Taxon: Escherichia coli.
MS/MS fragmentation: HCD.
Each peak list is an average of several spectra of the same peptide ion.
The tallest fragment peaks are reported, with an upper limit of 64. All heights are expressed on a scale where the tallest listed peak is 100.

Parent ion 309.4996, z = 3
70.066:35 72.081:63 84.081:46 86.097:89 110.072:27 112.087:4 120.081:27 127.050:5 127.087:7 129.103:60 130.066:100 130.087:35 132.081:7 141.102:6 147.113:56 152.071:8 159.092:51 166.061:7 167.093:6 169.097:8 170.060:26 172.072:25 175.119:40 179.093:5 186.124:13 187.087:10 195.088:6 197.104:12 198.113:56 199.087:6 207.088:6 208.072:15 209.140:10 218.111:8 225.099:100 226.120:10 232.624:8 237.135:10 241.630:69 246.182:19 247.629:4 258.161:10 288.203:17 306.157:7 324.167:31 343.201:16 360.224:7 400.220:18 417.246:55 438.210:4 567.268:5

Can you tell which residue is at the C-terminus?
That is lysine (K).

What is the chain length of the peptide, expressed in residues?
The peptide is 8 residues long.

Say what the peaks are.
y1 147.113, y2 246.182, y3 360.224, y4 417.246, b2 225.099, b3 324.167, b5 567.268, y1-H2O 129.103, y1-NH3 130.087, y3-NH3 343.201, y4-NH3 400.220, b2-H2O 207.088, b3-H2O 306.157, a2 197.104, Imm-V 72.081, Imm-K-NH3 84.081, Imm-H 110.072, Imm-W 159.092

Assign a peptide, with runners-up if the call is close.
1) SHVWGNVK, 0.99

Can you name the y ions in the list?
y1, y2, y3 and y4.

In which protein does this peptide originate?
3-oxoacyl-[acyl-carrier-protein] synthase 1 (fabB, P0A953), residues 46 to 53.